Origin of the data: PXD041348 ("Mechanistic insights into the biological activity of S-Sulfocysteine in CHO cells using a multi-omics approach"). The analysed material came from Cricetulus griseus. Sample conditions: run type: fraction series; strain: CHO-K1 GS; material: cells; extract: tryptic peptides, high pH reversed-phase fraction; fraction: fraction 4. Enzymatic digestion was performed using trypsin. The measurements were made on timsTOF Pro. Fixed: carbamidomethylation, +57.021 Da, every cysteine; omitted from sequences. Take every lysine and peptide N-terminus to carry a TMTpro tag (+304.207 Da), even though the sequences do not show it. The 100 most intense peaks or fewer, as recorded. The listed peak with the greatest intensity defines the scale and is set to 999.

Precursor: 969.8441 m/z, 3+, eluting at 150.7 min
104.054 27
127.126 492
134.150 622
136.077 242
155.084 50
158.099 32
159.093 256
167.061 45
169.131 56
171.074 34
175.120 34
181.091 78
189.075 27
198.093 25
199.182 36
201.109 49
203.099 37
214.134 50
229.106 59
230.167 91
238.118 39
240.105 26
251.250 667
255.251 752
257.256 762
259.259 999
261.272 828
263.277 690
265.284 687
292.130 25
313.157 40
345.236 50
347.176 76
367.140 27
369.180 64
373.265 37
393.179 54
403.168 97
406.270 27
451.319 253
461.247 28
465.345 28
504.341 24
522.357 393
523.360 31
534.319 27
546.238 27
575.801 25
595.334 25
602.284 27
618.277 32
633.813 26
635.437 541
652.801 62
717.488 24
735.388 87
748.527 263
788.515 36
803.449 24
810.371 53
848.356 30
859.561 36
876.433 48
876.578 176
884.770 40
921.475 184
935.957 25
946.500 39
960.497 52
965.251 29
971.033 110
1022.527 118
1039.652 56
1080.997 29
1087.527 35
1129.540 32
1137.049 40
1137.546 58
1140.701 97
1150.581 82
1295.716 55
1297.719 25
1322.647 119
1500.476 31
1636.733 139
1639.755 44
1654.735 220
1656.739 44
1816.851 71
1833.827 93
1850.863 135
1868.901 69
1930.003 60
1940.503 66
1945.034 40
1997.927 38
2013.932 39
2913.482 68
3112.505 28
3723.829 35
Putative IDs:
* TQNSWTQDGMNSLTYQLLAK (99%)
Mods: only the fixed ones | Formula: C115[13C]14H205N29[15N]4O40S | Monoisotopic mass: 2906.5093 Da | Share of listed intensity explained: 37% | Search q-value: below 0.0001 | Protein: Beta-1,4-galactosyltransferase 3 (B4GALT3, Q80WN8) | Residues: 312-331 | Organism: Cricetulus griseus | Observed mass: 2906.510 Da | Order not fixed by the main ion series: N3-S4, D8-G9, M10-S12
What each peak is:
ion	m/z
immonium M	104.054
reporter	127.126
reporter	134.150
immonium Y	136.077
immonium W	159.093
int. TYQ	393.179
b1	406.270
y1	451.319
y2	522.357
y2 iso1	523.360
b2	534.319
y3	635.437
b4	735.388
y4	748.527
y5-NH3	859.561
y5	876.578
b5	921.475
b6	1022.527
y6	1039.652
y7	1140.701
b7	1150.581
b9	1322.647
b12-H2O	1636.733
b12	1654.735
b14-H2O	1850.863
b14	1868.901
b15-H2O	2013.932